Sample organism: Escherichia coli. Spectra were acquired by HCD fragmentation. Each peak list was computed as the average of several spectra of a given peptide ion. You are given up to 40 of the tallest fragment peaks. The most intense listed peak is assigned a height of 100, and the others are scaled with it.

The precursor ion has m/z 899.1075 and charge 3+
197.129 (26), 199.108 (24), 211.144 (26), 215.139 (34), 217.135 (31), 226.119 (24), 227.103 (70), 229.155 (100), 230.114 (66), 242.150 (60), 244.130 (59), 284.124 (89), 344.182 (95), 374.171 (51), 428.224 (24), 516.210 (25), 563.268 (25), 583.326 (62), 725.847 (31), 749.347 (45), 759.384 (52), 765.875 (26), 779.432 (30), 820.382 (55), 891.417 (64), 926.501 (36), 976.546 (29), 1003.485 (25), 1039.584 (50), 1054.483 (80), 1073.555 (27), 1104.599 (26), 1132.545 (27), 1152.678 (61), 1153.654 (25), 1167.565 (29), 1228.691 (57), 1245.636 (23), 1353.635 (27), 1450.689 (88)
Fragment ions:
y5 563.268
y6 +W 749.347
y7 +A 820.382
y8 +A 891.417
y9 +Y 1054.483
y10 +I 1167.565
y12 +GE 1353.635
y13 +P 1450.689
y13²⁺ 725.847
b2 +LQ 242.150
b3 +W 428.224
b6 +PYA 759.384
b9 +PFE 1132.545
b10 +I 1245.636
internal PGE 284.124
internal PFE 374.171
Proposed peptide: LQWPYAPFEIPGEIYAAWDATEK (secure)
Mods: none; Molecular formula: C130H179N27O36; Share of listed intensity explained: 43%